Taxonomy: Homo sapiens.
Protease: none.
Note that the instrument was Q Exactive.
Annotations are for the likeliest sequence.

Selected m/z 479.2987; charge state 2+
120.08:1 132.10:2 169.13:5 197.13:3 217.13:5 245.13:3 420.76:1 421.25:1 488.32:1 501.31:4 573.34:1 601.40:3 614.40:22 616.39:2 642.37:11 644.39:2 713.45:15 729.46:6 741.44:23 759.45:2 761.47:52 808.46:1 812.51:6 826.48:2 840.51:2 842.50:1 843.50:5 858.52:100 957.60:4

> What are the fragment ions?
169.13: a2; 197.13: b2; 217.13: int(PF-CO); 245.13: int(PF); 420.76: b7++; 421.25: y7-NH3++; 501.31: y4; 614.40: y5; 642.37: int(PFLRQ); 741.44: b6; 761.47: y6; 812.51: a7; 840.51: b7; 858.52: y7

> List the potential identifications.
VPFLRQVV - near certain